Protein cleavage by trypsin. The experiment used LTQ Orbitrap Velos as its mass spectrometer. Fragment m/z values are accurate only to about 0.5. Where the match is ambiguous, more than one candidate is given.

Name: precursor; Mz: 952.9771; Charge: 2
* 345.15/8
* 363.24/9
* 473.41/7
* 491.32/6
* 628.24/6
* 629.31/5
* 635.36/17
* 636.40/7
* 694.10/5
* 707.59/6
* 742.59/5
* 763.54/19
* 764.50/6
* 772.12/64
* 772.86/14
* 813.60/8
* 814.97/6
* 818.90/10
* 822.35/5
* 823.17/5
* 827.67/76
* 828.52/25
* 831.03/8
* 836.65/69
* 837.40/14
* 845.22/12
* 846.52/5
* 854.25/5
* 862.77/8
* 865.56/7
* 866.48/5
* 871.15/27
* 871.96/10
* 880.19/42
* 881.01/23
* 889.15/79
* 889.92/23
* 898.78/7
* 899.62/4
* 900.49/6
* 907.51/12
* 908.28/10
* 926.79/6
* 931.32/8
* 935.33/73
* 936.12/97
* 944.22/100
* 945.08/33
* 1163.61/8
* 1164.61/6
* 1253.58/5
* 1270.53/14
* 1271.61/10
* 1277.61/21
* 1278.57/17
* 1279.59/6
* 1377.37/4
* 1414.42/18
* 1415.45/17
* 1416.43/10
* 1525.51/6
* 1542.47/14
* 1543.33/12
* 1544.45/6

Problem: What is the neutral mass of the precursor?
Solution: Evaluating 2 × (m/z − 1.00728) gives 1903.940 Da.

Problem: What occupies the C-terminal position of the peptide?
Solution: The residue is lysine (K).

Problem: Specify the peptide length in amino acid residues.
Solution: The peptide is 16 residues long.

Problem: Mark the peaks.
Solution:
363.24  y3
491.32  y4
628.24  y5
900.49  y8
1270.53  y11
831.03  y14++
635.36  b5
845.22  b7
1163.61  b10
1277.61  b11
1414.42  b12
1542.47  b13
772.12  b13++
836.65  b14++
880.19  b15++
345.15  y3-H2O
1253.58  y11-NH3
1525.51  b13-NH3
944.22  parent-H2O++
636.40  b5 isotope
1164.61  b10 isotope
1271.61  y11 isotope
1278.57  b11 isotope
1415.45  b12 isotope
1543.33  b13 isotope

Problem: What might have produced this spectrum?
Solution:
* LMSFRPIC[+57.0215]SANHKESK | 0.99

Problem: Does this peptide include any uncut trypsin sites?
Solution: 1 (after K13).

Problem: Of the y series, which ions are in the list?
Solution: y3, y4, y5, y8, y11 and y14.

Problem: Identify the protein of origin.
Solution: Beta-crystallin A3 (Cryba1, P14881), residues 110 to 125.